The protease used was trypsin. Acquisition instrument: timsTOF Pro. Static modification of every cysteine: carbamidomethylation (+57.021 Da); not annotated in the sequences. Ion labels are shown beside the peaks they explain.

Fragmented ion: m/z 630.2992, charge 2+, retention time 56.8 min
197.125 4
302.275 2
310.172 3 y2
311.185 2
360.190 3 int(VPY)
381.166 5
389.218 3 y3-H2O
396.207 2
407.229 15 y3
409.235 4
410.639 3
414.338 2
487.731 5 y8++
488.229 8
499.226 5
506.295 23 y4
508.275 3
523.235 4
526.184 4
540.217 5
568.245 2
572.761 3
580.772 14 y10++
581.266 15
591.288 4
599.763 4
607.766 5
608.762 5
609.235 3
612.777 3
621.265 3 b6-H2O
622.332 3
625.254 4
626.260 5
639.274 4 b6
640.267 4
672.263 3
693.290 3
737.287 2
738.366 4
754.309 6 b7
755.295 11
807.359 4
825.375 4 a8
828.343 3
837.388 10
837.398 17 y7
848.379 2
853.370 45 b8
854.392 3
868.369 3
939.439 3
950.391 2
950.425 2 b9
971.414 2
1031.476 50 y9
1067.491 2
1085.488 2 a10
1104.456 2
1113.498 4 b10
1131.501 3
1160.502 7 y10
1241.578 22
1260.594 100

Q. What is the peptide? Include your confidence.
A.
  VEGHTDDVPYK	almost certain, 99%

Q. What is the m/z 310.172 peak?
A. The peak at m/z 310.172 comes from y2, that is, the last 2 residues (YK), charge 1+.

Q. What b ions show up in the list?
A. b6, b7, b8, b9 and b10.

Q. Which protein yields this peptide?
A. Chemotaxis protein MotB (SAMN05444388_11065, A0A1M5SNU0), residues 183 to 193.

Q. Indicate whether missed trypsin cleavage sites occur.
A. Missed sites: 0.